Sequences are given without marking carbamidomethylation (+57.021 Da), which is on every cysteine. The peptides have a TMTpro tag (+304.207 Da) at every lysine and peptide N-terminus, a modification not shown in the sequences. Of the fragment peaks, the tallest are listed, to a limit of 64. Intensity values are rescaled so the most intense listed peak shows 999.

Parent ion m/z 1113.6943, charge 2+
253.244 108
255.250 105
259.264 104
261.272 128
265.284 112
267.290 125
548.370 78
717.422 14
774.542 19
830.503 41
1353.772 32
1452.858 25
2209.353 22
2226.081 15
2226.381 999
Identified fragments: 548.370 [y(2)], 717.422 [b(5)], 774.542 [y(4)], 830.503 [b(6)], 1353.772 [b(11)], 1452.858 [b(12)], 2226.381 [precursor]
Best hit: AQGGVLPNIQAVLLPK
P(correct): 90%
Bonds covered: 5 of 15
Measured neutral mass: 2225.374 Da
Order not fixed by the main ion series: A1-V5, P7-A11, P15-K16

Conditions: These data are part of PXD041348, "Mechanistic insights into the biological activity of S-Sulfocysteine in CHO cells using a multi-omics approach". Sample source (organism): Cricetulus griseus. Conditions of this sample: run type: fraction series; strain: CHO-K1 GS; material: cells; extract: tryptic peptides, high pH reversed-phase fraction; fraction: fraction 4. Proteolysis was carried out with trypsin. Spectra were acquired on timsTOF Pro.